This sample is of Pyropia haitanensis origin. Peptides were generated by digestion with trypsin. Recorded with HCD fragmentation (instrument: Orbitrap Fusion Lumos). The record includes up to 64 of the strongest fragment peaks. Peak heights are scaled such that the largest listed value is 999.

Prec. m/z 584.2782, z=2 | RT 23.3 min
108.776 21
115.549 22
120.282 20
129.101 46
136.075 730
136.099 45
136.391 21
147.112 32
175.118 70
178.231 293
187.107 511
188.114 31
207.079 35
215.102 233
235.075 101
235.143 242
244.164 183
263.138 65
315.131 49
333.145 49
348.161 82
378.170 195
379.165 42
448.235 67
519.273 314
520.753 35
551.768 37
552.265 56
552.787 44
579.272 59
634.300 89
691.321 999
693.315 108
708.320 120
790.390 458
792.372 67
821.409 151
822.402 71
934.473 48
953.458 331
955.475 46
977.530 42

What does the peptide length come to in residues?
The peptide is 11 residues long.

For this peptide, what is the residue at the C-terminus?
Arginine (R).

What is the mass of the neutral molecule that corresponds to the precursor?
That works out to 1166.542 Da: (m/z − 1.00728) × 2.

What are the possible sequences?
DVYVGDAAMAR (high)

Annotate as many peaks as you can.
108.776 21 unassigned
115.549 22 unassigned
120.282 20 unassigned
129.101 46 unassigned
136.075 730 imm Y
136.099 45 unassigned
136.391 21 unassigned
147.112 32 unassigned
175.118 70 y1
178.231 293 unassigned
187.107 511 a2
188.114 31 unassigned
207.079 35 unassigned
215.102 233 b2
235.075 101 unassigned
235.143 242 internal VY-CO
244.164 183 unassigned
263.138 65 internal VY
315.131 49 internal GDAA
333.145 49 unassigned
348.161 82 unassigned
378.170 195 b3
379.165 42 unassigned
448.235 67 y4
519.273 314 y5
520.753 35 unassigned
551.768 37 unassigned
552.265 56 unassigned
552.787 44 unassigned
579.272 59 unassigned
634.300 89 y6
691.321 999 y7
693.315 108 unassigned
708.320 120 unassigned
790.390 458 y8
792.372 67 unassigned
821.409 151 unassigned
822.402 71 unassigned
934.473 48 unassigned
953.458 331 y9
955.475 46 unassigned
977.530 42 unassigned

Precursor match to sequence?
Calc. m/z 584.2768, error +2.4 ppm.

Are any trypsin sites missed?
No, none.